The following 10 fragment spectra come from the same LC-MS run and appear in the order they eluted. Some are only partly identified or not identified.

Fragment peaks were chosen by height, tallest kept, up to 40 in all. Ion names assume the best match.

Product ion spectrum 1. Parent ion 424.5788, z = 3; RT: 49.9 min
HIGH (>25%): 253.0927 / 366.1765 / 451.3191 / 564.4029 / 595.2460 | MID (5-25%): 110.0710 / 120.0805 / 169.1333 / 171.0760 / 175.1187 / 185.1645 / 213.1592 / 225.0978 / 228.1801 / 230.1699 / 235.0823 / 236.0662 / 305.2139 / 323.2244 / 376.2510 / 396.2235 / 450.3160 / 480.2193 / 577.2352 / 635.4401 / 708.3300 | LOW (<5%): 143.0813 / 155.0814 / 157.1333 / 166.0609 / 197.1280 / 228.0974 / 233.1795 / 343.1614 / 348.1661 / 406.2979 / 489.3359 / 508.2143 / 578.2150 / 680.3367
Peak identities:
  451.3191 y1 +K(tmtpro)
  564.4029 y2 +I
  253.0927 b2 +DH
  366.1765 b3 +I
  480.2193 b4 +N
  595.2460 b5 +D
  708.3300 b6 +I
  235.0823 b2-H2O
  348.1661 b3-H2O
  577.2352 b5-H2O
  578.2150 b5-NH3
  225.0978 a2
  680.3367 a6
  343.1614 internal-IND
  110.0710 immonium H
  305.2139 cleaved tag
Proposed peptide: DHINDIIK(tmtpro)
Probability correct: 0.99
Monoisotopic mass: 1270.7206 Da
Matched intensity: 69%

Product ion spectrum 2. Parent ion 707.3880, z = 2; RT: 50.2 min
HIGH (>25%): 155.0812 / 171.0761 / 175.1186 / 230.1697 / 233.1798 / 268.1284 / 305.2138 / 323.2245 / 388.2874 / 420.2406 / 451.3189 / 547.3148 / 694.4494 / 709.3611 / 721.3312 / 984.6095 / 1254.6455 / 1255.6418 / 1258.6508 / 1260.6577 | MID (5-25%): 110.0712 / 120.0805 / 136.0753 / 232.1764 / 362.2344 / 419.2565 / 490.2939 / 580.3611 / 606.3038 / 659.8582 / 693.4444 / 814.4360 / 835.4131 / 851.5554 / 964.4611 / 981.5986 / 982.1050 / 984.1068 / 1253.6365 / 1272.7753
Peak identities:
  451.3189 y1 +K(tmtpro)
  580.3611 y2 +Q(deam)
  693.4444 y3 +L
  420.2406 b1 +(tmtpro)-D
  606.3038 b3 +AD
  721.3312 b4 +D
  305.2138 cleaved tag
Proposed peptide: (tmtpro)-DADDLQ(deam)K(tmtpro)
Probability correct: 0.75

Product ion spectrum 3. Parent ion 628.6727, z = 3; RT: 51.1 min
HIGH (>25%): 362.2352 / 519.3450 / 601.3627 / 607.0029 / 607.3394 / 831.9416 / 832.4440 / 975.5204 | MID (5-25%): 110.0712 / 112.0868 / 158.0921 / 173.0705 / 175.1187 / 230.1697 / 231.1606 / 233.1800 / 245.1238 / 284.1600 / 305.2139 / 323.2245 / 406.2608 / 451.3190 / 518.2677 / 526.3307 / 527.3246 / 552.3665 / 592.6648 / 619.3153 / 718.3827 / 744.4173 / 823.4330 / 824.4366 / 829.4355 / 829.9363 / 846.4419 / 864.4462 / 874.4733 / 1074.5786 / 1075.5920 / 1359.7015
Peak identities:
  175.1187 y1 +R
  518.2677 y5
  619.3153 y6 +T
  718.3827 y7 +V
  874.4733 y9 +GV
  975.5204 y10 +T
  1074.5786 y11 +V
  231.1606 b1++ +(tmtpro)-R
  158.0921 y1-NH3
  245.1238 y2-NH3
  1359.7015 y13-CH4SO
  846.4419 b13-H2O++
  607.3394 precursor-CH4SO+++
  112.0868 immonium R-NH3
  305.2139 cleaved tag
Proposed peptide: (tmtpro)-RM(ox)W(ox)VTGVVTQGASR
Probability correct: 0.90
Monoisotopic mass: 1883.0008 Da
Matched intensity: 40%

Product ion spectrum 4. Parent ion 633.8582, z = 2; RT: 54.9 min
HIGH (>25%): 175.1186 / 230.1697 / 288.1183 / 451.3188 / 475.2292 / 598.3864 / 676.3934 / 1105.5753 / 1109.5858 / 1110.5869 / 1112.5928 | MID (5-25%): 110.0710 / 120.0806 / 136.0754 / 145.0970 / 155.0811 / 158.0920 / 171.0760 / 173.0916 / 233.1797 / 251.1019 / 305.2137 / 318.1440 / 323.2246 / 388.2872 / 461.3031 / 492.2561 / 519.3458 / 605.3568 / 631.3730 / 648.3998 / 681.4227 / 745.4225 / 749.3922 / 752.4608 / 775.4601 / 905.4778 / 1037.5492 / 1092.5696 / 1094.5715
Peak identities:
  175.1186 y1 +R
  492.2561 y4 +P(ox)GF
  749.3922 y7 +SAV
  905.4778 y9 +GV
  605.3568 b4
  676.3934 b5 +A
  775.4601 b6 +V
  158.0920 y1-NH3
  475.2292 y4-NH3
  648.3998 a5
  318.1440 internal-P(ox)GF
  120.0806 immonium F
  305.2137 cleaved tag
Proposed peptide: (tmtpro)-GGVSAVP(ox)GFR
Probability correct: 0.70

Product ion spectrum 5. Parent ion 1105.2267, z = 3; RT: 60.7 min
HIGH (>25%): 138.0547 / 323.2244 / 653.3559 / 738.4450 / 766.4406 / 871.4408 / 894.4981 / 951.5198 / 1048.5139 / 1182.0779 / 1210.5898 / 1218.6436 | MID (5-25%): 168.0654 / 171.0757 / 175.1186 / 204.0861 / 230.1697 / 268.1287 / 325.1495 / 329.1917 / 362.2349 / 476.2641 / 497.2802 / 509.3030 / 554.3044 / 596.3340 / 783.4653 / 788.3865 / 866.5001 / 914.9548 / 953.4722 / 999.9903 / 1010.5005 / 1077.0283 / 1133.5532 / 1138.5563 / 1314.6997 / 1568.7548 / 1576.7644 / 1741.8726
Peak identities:
  175.1186 y1 +R
  329.1917 y3 +GP
  497.2802 y5 +PA
  554.3044 y6 +G
  953.4722 y11
  1010.5005 y12 +G
  1138.5563 y13 +Q
  362.2349 b1 +(tmtpro)-G
Proposed peptide: (tmtpro)-GHRGFSGLQGPPGPPGSPGEQGPSGASGPAGPR at M+2
Probability correct: 0.90
Monoisotopic mass: 3310.6516 Da
Matched intensity: 12%

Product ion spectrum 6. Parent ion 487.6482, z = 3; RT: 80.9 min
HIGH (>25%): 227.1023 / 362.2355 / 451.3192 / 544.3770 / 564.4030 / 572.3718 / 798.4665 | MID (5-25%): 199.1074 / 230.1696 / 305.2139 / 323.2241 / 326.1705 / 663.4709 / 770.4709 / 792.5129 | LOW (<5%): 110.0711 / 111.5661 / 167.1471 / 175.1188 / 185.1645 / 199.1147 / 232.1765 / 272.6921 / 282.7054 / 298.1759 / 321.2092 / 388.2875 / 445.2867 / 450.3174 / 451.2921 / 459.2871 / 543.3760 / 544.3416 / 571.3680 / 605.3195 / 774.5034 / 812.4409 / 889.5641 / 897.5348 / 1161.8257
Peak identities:
  451.3192 y1 +K(tmtpro)
  564.4030 y2 +L
  282.7054 y2++
  663.4709 y3 +V
  792.5129 y4 +E
  889.5641 y5 +P
  445.2867 y5++
  362.2355 b1 +(tmtpro)-G
  459.2871 b2 +P
  572.3718 b3 +I
  798.4665 b5 +PE
  897.5348 b6 +V
  774.5034 y4-H2O
  544.3770 a3
  770.4709 a5
  199.1074 internal-PE-CO
  227.1023 internal-PE
  326.1705 internal-PEV
  305.2139 cleaved tag
Proposed peptide: (tmtpro)-GPIPEVLK(tmtpro)
Probability correct: 0.99
Monoisotopic mass: 1459.9259 Da
Matched intensity: 89%
Cleavage: one end was not made by the enzyme

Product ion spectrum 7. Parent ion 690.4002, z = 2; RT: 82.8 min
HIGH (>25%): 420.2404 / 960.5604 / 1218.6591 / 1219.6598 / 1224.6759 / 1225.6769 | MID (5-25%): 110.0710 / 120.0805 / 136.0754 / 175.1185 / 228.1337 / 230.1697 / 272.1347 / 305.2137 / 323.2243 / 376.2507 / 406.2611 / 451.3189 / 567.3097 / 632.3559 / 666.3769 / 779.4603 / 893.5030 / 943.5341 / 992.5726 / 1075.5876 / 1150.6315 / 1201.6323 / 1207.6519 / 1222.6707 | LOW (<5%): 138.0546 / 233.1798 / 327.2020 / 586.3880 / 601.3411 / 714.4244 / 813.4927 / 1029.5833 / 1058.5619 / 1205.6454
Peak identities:
  175.1185 y1 +R
  601.3411 y5
  714.4244 y6 +I
  813.4927 y7 +V
  960.5604 y8 +F
  420.2404 b1 +(tmtpro)-N(deam)
  567.3097 b2 +F
  666.3769 b3 +V
  779.4603 b4 +I
  893.5030 b5 +N
  992.5726 b6 +V
  272.1347 y2-NH3
  943.5341 y8-NH3
  228.1337 internal-IN
  327.2020 internal-VIN
  120.0805 immonium F
  305.2137 cleaved tag
Proposed peptide: (tmtpro)-N(deam)FVINVVNR
Probability correct: 0.99
Monoisotopic mass: 1378.7893 Da
Matched intensity: 48%

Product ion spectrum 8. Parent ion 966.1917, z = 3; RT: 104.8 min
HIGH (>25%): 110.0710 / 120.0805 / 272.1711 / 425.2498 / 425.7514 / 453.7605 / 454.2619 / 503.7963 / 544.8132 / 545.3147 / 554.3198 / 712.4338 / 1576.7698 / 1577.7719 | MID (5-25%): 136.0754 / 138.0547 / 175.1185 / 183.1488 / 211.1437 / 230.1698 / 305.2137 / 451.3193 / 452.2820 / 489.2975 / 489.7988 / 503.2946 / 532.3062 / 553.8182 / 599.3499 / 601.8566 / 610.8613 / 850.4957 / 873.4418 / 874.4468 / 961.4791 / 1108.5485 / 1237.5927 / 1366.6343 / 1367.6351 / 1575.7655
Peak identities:
  175.1185 y1 +R
  272.1711 y2 +P
  873.4418 y7
  1575.7655 y13
  452.2820 b1 +(tmtpro)-F
  599.3499 b2 +F
  712.4338 b3 +L
  425.2498 b4++ +H
  453.7605 b5++ +G
  503.2946 b6++ +V
  553.8182 b7++ +T
  544.8132 b7-H2O++
  183.1488 internal-PI-CO
  211.1437 internal-PI
  110.0710 immonium H
  120.0805 immonium F
  305.2137 cleaved tag
  425.7514 b4++ 13C
  454.2619 b5++ 13C
  503.7963 b6++ 13C
  545.3147 b7-H2O++ 13C
  554.3198 b7++ 13C
  874.4468 y7 13C
  1576.7698 y13 13C
  1577.7719 y13 13C2
Proposed peptide: (tmtpro)-FFLHGVTLVPIEEFSPEFVEPR at M+3
Probability correct: 0.99
Monoisotopic mass: 2892.5387 Da
Matched intensity: 83%

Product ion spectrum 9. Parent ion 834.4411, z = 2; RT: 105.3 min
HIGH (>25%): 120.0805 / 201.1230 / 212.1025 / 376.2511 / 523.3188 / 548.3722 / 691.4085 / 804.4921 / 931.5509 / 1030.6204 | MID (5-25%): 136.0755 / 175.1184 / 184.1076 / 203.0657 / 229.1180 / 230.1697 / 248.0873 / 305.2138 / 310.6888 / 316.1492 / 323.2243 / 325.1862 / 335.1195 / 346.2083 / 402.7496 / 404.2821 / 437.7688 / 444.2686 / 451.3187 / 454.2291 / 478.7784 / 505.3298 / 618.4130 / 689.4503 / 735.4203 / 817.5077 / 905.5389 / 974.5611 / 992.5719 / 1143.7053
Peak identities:
  248.0873 y2 +DN
  335.1195 y3 +S
  376.2511 b1 +(tmtpro)-A
  523.3188 b2 +F
  691.4085 b4 +PA
  804.4921 b5 +L
  905.5389 b6 +T
  992.5719 b7 +S
  974.5611 b7-H2O
  316.1492 internal-SLD
  120.0805 immonium F
  305.2138 cleaved tag
Proposed peptide: (tmtpro)-AFPALTSLDLSDN
Probability correct: 0.99
Monoisotopic mass: 1666.8739 Da
Matched intensity: 43%
Cleavage: one end was not made by the enzyme

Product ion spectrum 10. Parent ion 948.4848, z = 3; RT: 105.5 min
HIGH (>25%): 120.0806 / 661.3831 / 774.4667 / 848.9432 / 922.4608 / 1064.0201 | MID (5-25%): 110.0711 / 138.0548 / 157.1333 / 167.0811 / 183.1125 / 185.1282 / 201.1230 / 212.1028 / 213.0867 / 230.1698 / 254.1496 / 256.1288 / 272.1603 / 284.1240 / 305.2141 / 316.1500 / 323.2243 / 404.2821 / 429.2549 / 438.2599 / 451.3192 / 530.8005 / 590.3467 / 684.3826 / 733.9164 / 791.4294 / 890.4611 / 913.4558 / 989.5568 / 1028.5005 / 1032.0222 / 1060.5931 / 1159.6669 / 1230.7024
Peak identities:
  404.2821 b1 +(tmtpro)-V
  590.3467 b3 +AD
  661.3831 b4 +A
  774.4667 b5 +L
  989.5568 b7 +TN
  1060.5931 b8 +A
  1159.6669 b9 +V
  1230.7024 b10 +A
  684.3826 b11++ +H
  733.9164 b12++ +V
  791.4294 b13++ +D
  848.9432 b14++ +D
  922.4608 b15++ +M(ox)
  316.1500 y3-H2O
  913.4558 b15-H2O++
  157.1333 internal-AL-CO
  183.1125 internal-LS-H2O
  185.1282 internal-AL
  201.1230 internal-LS
  212.1028 internal-PN
  254.1496 internal-ALS-H2O
  272.1603 internal-ALS
  110.0711 immonium H
  305.2141 cleaved tag
Proposed peptide: (tmtpro)-VADALTNAVAHVDDM(ox)PNALSALSDL
Probability correct: 0.95
Monoisotopic mass: 2842.4343 Da
Matched intensity: 67%
Cleavage: one end was not made by the enzyme

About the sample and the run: The sample derives from Homo sapiens. The proteins underwent trypsin digestion. Spectra from Orbitrap Exploris 480, fragmentation method HCD.